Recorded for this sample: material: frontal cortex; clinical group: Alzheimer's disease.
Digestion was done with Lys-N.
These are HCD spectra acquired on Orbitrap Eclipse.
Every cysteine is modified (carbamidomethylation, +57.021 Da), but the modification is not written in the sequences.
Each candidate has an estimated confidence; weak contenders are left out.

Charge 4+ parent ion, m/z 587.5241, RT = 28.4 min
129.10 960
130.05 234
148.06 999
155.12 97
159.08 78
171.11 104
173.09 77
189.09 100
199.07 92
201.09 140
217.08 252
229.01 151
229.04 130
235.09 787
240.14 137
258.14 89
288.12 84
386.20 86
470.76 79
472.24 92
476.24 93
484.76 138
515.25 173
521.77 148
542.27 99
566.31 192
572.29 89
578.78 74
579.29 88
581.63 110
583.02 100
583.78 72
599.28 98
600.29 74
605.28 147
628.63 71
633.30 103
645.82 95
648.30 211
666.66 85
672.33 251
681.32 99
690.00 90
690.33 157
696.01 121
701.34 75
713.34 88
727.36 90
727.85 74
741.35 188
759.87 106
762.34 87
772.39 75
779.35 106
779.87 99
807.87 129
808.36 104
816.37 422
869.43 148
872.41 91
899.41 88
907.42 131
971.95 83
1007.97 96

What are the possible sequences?
KEQEPEKVDTEEDGKAEVASE
Reliability: confident, 99%

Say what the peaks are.
130.05 y1-H2O, 148.06 y1, 159.08 internal AS, 171.11 internal VA, 173.09 internal AE-CO, 201.09 internal AE, 217.08 y2-H2O, 235.09 y2, 240.14 b2-H2O, 258.14 b2, 288.12 y3-H2O, 386.20 b3, 472.24 internal EKVD, 476.24 b8-NH3 2+, 484.76 b8 2+, 515.25 b4, 542.27 b9 2+, 583.02 precursor-H2O 4+, 583.78 b10-H2O 2+, 605.28 y6, 648.30 b17 3+, 681.32 b18 3+, 713.34 a6, 741.35 b6, 772.39 y8-H2O, 779.35 b13 2+, 869.43 b7, 907.42 b16 2+, 971.95 b17 2+

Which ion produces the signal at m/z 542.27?
The peak at m/z 542.27 is b9 2+: the first 9 residues (KEQEPEKVD), charge 2+.

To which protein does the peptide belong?
A-kinase anchor protein 12 (AKAP12, Q02952), residues 328 to 348.

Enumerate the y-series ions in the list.
y1, y2 and y6.